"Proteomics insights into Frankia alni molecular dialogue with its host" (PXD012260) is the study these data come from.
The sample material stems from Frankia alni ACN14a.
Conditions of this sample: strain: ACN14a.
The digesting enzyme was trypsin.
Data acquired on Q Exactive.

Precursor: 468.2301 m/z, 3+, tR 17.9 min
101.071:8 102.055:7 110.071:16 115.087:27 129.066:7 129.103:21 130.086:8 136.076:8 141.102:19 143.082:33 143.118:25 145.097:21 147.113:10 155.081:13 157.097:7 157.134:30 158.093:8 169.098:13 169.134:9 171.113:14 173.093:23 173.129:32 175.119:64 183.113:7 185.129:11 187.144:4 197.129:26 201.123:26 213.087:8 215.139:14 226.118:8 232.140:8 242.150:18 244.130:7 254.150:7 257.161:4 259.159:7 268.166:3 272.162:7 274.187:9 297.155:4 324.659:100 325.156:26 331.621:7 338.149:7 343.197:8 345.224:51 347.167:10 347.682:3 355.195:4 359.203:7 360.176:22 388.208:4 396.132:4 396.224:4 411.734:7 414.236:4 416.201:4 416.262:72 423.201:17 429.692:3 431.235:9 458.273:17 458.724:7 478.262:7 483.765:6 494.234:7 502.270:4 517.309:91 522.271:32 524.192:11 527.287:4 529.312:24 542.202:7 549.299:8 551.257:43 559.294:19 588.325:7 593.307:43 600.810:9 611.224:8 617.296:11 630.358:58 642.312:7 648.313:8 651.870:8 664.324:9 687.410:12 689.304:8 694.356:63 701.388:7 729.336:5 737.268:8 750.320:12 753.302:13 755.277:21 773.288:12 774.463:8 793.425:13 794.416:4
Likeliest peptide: EM(+15.99)HQSSGLTAAVR (prob. 0.99)
Precursor mass error: +1.0 ppm | Cleavages seen: 8 of 12 | From protein: Oligoribonuclease (orn, Q0RPW6) | Organism: Frankia alni | Precursor neutral mass: 1401.668 Da
Annotation: 517.309 = y5; 416.262 = y4; 175.119 = y1; 345.224 = y3; 755.277 = b7-H2O; 242.150 = internal AAV; 110.071 = H immonium; 687.410 = y7; 773.288 = b7; 524.192 = b4-H2O; 274.187 = y2; 101.071 = Q immonium; 158.093 = y1-NH3; 343.197 = internal GLTA; 611.224 = b5-H2O; 226.118 = internal TAA-H2O; 213.087 = b2-CH4SO; 272.162 = internal GLT; 254.150 = internal GLT-H2O; 259.159 = y5²⁺; 102.055 = a1; 244.130 = internal TAA; 542.202 = b4; 257.161 = y2-NH3; 396.132 = b3-H2O